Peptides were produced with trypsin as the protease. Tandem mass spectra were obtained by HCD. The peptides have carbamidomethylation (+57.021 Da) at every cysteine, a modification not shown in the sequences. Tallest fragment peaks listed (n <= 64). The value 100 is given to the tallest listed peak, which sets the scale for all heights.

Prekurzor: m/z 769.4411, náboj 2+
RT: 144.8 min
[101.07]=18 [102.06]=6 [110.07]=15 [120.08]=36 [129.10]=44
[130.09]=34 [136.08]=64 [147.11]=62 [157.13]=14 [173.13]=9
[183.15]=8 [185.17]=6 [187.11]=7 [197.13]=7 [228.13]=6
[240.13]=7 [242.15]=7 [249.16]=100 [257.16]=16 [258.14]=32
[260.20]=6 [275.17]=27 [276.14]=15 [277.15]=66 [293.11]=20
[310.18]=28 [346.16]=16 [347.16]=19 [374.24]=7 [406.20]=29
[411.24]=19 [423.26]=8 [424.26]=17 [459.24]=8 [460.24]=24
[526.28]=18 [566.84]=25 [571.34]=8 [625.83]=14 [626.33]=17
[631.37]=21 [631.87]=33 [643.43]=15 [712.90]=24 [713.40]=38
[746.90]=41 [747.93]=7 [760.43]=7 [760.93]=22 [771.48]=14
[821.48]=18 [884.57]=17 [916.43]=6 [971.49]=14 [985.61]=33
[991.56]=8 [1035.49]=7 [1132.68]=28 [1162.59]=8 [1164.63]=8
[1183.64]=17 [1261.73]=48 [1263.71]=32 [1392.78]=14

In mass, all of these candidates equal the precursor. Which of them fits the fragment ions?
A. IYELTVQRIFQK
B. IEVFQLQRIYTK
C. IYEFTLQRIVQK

Selected: C, IYEFTLQRIVQK. Matching b and y ions: 10 for A, 2 for B and 17 for C.

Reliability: near certain, 99%
Fragment annotation: 101.07: immonium Q | 102.06: immonium E | 120.08: immonium F | 129.10: y1-H2O | 130.09: y1-NH3 | 136.08: immonium Y | 147.11: y1 | 228.13: internal VQ | 242.15: internal LQ | 249.16: a2 | 257.16: y2-H2O | 258.14: y2-NH3 | 275.17: y2 | 277.15: b2 | 293.11: internal YE | 374.24: y3 | 406.20: b3 | 526.28: b8^2 | 566.84: y9^2 | 631.37: y10^2 | 643.43: y5 | 712.90: y11^2 | 713.40: y11^2 M+1 | 760.43: prec-H2O^2 | 760.93: prec-NH3^2 | 771.48: y6 | 884.57: y7 | 985.61: y8 | 1132.68: y9 | 1164.63: b9 | 1261.73: y10 | 1263.71: b10